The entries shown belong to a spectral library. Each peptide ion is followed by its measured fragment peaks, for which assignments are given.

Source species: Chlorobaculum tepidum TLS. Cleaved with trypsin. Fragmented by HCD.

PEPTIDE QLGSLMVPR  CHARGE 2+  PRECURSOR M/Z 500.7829
185.092 (156)
185.129 (116)
185.165 (129)
186.123 (73)
187.108 (149)
187.144 (68)
196.144 (342)
197.128 (292)
199.181 (124)
200.140 (103)
201.087 (134)
201.123 (180)
204.134 (68)
213.087 (106)
213.160 (148)
214.155 (248) [a(2)]
215.103 (80)
218.150 (380)
224.139 (185) [b(2)-H2O]
225.123 (110) [b(2)-NH3]
229.118 (100)
230.113 (360)
233.131 (92)
235.108 (69)
240.134 (105) [int LGS-H2O]
242.150 (142) [b(2)]
245.076 (95)
254.149 (62)
255.145 (144) [y(2)-NH3]
258.144 (83) [int LGS]
266.150 (105)
271.176 (192) [a(3)]
272.172 (226) [y(2)]
284.161 (237)
284.242 (71)
287.102 (113)
288.203 (107)
307.511 (65)
317.219 (129)
351.166 (142)
353.218 (126)
355.198 (360)
369.176 (100) [b(4)-NH3]
371.243 (147) [y(3)]
409.622 (75)
414.274 (114)
446.236 (85)
464.254 (82)
482.262 (89) [b(5)-NH3]
483.294 (223)
491.779 (488) [parent-H2O^2+]
615.365 (274) [y(5)]
639.205 (92)
671.202 (111)
677.334 (88)
702.396 (82) [y(6)]
759.419 (999) [y(7)]
870.474 (80)
1002.673 (112)
1002.797 (113)
P(correct): 0.99

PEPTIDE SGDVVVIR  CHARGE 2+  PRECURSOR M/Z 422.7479
183.367 (53)
185.165 (53)
187.108 (126)
192.222 (56)
194.549 (54)
195.076 (58)
197.129 (69)
199.144 (132)
215.139 (412)
230.113 (78)
243.134 (146)
254.161 (72)
260.088 (514) [b(3)]
271.176 (90) [y(2)-NH3]
278.265 (49)
286.187 (107)
288.202 (120) [y(2)]
301.684 (72)
303.214 (117)
331.163 (62)
357.200 (82)
387.272 (330) [y(3)]
416.298 (116)
437.445 (58)
470.312 (65)
474.267 (100)
486.340 (656) [y(4)]
487.337 (528)
584.304 (59)
585.409 (292) [y(5)]
588.289 (73)
598.373 (103)
602.362 (999)
617.819 (318)
670.406 (74)
674.359 (126)
700.435 (229) [y(6)]
713.392 (158)
731.405 (913)
757.456 (112) [y(7)]
P(correct): 0.99

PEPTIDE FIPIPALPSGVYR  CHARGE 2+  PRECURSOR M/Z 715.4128
183.149 (327) [int IP-CO]
211.144 (129) [int IP]
227.102 (11)
233.165 (154) [a(2)]
235.107 (12)
261.160 (100) [b(2)]
282.181 (115) [int IPA]
339.682 (34) [y(6)^2+]
341.182 (15) [int PSGV]
358.213 (58) [b(3)]
379.234 (23) [int PIPA]
396.225 (28) [y(7)^2+]
480.269 (173) [y(9)^2+]
492.317 (14) [int PIPAL]
494.272 (11) [y(4)]
581.305 (19) [y(5)]
661.330 (22) [y(6)-NH3]
678.356 (446) [y(6)]
791.440 (100) [y(7)]
862.477 (82) [y(8)]
941.516 (10) [y(9)-H2O]
942.503 (26) [y(9)-NH3]
959.529 (999) [y(9)]
1072.612 (34) [y(10)]
1169.665 (294) [y(11)]
P(correct): 0.99

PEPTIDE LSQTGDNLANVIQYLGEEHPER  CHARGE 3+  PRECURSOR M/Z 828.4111
185.092 (104)
186.087 (140) [int AN]
186.124 (105)
199.143 (75)
216.097 (277) [int SQ]
217.008 (80)
226.118 (117)
228.134 (103) [int NL]
240.341 (82)
285.155 (144) [int ANV]
304.177 (91)
311.171 (131) [b(3)-H2O]
321.156 (121)
329.181 (232) [b(3)]
343.032 (98)
401.214 (688) [y(3)]
405.213 (138) [int IQY]
409.020 (96)
469.949 (93)
538.272 (480) [y(4)]
629.292 (117) [y(10)^2+]
667.311 (308) [y(5)]
670.657 (114)
670.829 (108)
698.300 (120)
716.320 (95) [b(7)]
796.355 (133) [y(6)]
811.415 (104)
853.378 (927) [y(7)]
881.483 (543)
945.481 (720)
966.459 (687) [y(8)]
1001.999 (101)
1002.118 (123)
1081.605 (106)
1129.524 (999) [y(9)]
1216.624 (109)
1240.565 (287) [y(10)-NH3]
1257.583 (985) [y(10)]
1370.667 (586) [y(11)]
1469.724 (147) [y(12)]
1583.781 (219) [y(13)]
P(correct): 0.99